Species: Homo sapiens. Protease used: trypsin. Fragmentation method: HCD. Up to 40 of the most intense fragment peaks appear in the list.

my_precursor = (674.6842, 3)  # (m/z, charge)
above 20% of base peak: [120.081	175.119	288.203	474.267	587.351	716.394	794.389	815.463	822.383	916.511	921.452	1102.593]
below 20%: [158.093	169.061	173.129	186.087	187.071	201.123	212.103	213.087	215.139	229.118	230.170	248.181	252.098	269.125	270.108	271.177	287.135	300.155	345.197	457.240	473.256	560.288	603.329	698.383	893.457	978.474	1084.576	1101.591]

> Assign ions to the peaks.
imm(F)	120.081
b5	822.383
y6	716.394
y2	288.203
y1	175.119
y5	587.351
y4	474.267
y7	815.463
b6	921.452
y8	916.511
a5	794.389
y10 M+1	1102.593
y10	1101.591
internal TV-CO	173.129
internal GQT-H2O	269.125
b2	473.256
internal GQ	186.087
cleaved tag	230.170
b7	978.474
b1	345.197
internal TV	201.123
y1-NH3	158.093
y2-NH3	271.177
b3	560.288
internal GE	187.071
internal ELG	300.155
internal VE	229.118
a6	893.457
y6-H2O	698.383
internal GE-H2O	169.061
internal GQT	287.135
y4-NH3	457.240

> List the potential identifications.
- [TMT6plex]-DQSDFVGQTVELGELR (confidence 99%)